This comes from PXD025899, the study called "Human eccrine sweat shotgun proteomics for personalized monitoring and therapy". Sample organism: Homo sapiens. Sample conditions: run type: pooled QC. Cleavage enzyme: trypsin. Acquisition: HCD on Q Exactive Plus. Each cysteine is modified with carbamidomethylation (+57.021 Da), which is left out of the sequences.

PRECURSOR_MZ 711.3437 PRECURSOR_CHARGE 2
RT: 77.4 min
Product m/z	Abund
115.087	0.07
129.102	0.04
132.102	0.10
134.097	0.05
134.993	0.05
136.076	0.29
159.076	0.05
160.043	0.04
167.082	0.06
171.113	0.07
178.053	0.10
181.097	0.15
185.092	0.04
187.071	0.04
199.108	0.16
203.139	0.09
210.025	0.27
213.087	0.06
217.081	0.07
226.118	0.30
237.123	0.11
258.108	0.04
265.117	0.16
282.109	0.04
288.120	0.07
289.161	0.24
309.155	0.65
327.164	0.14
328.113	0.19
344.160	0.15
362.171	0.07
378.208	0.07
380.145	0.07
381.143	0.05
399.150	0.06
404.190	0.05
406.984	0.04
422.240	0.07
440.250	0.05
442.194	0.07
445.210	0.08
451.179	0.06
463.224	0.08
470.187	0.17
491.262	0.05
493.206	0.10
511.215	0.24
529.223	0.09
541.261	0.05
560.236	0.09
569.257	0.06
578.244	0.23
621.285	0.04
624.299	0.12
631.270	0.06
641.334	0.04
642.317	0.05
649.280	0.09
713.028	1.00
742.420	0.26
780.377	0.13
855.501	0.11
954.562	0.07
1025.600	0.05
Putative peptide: DSPQTIPTYTDAL
Confidence: very likely, 90%
Molecular formula: C62H96N14O24
Precursor error: +0.5 ppm
Share of listed intensity explained: 14%
Cleavages seen: 4 of 12
Protein: Caspase-14 (CASP14, P31944)
Protein positions: 154-166
Taxon: Homo sapiens
Residues whose order the peaks leave open: D1-T5, P7-D11
Fragment ions: {"132.102": "y1", "136.076": "imm Y", "203.139": "y2", "282.109": "b3-H2O", "511.215": "b5-H2O", "529.223": "b5", "624.299": "b6-H2O", "780.377": "y7"}